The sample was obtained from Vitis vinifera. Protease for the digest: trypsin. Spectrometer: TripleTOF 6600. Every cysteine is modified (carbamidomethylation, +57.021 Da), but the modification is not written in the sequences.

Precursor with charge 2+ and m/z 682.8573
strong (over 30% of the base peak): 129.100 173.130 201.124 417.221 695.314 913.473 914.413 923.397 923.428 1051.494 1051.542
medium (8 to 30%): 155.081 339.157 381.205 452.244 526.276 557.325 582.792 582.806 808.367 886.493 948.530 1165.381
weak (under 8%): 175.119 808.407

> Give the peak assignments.
* 175.12 = y1
* 417.22 = y4
* 695.31 = y6
* 808.41 = y7
* 923.43 = y8
* 582.81 = y10^2+
* 201.12 = b2
* 557.33 = b5
* 339.16 = y6-18^2+
* 173.13 = a2

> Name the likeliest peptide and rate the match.
TVIKDIYDQGGR 90%

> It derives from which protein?
GDSL esterase/lipase (VitviT2T_000616, A0ABY9BD96), residues 202 to 213; it is shared, with other genes numbering 2.

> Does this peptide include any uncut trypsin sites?
1: after K4.

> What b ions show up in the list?
b2 and b5.